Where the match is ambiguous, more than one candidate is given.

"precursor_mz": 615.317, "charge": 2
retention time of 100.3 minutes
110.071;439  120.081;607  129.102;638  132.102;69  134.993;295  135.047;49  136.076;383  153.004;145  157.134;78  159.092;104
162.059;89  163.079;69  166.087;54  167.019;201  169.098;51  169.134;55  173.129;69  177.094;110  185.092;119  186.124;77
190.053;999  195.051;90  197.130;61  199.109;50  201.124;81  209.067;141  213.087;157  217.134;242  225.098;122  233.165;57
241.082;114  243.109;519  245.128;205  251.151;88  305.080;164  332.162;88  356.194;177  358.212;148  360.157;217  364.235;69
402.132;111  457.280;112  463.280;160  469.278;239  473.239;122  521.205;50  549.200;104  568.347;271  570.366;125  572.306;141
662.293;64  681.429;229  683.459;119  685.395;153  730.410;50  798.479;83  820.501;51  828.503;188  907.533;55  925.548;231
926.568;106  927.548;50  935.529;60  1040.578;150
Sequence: (+42.01)-M(+15.99)DPFLVLLHS
Match confidence: 99%
Other candidates: none
Modifications: acetylation on the N-terminus and oxidation on M1
Elemental formula: C57H88N12O16S
Calculated mass: 1228.6162 Da
Intensity explained: 64%
Backbone bonds with an ion: 8 of 9
Source protein: FAS-associated death domain protein (FADD, Q13158)
Residues: 1-10
Organism: Homo sapiens
What each peak is:
110.071;439 [imm H]  120.081;607 [imm F]  129.102;638 [n/a]  132.102;69 [n/a]  134.993;295 [n/a]  135.047;49 [n/a]  136.076;383 [n/a]  153.004;145 [n/a]  157.134;78 [n/a]  159.092;104 [n/a]
162.059;89 [a1]  163.079;69 [n/a]  166.087;54 [n/a]  167.019;201 [n/a]  169.098;51 [n/a]  169.134;55 [n/a]  173.129;69 [n/a]  177.094;110 [n/a]  185.092;119 [int(DP-CO)]  186.124;77 [n/a]
190.053;999 [b1]  195.051;90 [n/a]  197.130;61 [n/a]  199.109;50 [n/a]  201.124;81 [n/a]  209.067;141 [n/a]  213.087;157 [int(DP)]  217.134;242 [int(PF-CO)]  225.098;122 [y2-H2O]  233.165;57 [n/a]
241.082;114 [b2-CH4SO]  243.109;519 [y2]  245.128;205 [int(PF)]  251.151;88 [int(LH)]  305.080;164 [b2]  332.162;88 [n/a]  356.194;177 [y3]  358.212;148 [int(PFL)]  360.157;217 [int(DPF)]  364.235;69 [int(LLH)]
402.132;111 [b3]  457.280;112 [int(PFLV)]  463.280;160 [y8^2]  469.278;239 [y4]  473.239;122 [int(DPFL)]  521.205;50 [a4]  549.200;104 [b4]  568.347;271 [y5]  570.366;125 [int(PFLVL)]  572.306;141 [n/a]
662.293;64 [b5]  681.429;229 [y6]  683.459;119 [n/a]  685.395;153 [n/a]  730.410;50 [n/a]  798.479;83 [n/a]  820.501;51 [n/a]  828.503;188 [y7]  907.533;55 [y8-H2O]  925.548;231 [y8]
926.568;106 [n/a]  927.548;50 [n/a]  935.529;60 [n/a]  1040.578;150 [y9]

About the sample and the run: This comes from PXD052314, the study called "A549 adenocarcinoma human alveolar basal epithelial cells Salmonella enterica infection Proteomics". Organisms in this study: Escherichia coli and Homo sapiens. A549 cells infected with Salmonella enterica; MAPP proteasome-peptide isolation, proteasome pull-down and whole-cell extract; trypsin digestion for shotgun; label-free LC-MS/MS on Orbitrap Exploris 480. Conditions of this sample: strain: A549; material: cells. Protease digestion: not performed. Recorded with HCD fragmentation (instrument: Orbitrap Exploris 480).